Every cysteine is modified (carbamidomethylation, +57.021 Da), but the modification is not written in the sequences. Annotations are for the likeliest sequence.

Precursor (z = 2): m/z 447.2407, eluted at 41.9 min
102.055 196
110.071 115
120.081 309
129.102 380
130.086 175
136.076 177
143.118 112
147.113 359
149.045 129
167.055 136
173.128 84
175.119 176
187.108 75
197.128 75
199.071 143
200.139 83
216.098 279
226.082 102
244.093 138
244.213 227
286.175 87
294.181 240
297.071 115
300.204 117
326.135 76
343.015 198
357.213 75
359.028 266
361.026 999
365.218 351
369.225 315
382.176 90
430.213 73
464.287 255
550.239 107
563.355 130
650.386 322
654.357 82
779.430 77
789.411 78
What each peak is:
- 147.113: y1
- 294.181: y2
- 365.218: y3
- 464.287: y4
- 563.355: y5
- 650.386: y6
- 779.430: y7
- 244.093: b2
- 129.102: y1-H2O
- 130.086: y1-NH3
- 226.082: b2-H2O
- 216.098: a2
- 286.175: internal-SVV
- 357.213: internal-SVVA
- 102.055: imm(E)
- 120.081: imm(F)
Putative IDs:
1) NESVVAFK (0.99)
Chemical formula: C40H64N10O13; Theoretical neutral mass: 892.4654 Da; Matched intensity: 46%; Bond coverage: 7 of 7; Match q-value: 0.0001

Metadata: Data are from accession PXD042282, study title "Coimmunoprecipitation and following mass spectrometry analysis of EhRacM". The specimen is from Entamoeba histolytica HM-1:IMSS. Recorded for this sample: strain: HM-1:IMSS; material: trophozoites; genotype: HA-EhRacM overexpression; treatment: DSP crosslinking; medium: BIS medium; extract: anti-HA co-immunoprecipitation eluate. Digest: trypsin. Measurements were performed with Orbitrap Fusion Lumos as the instrument.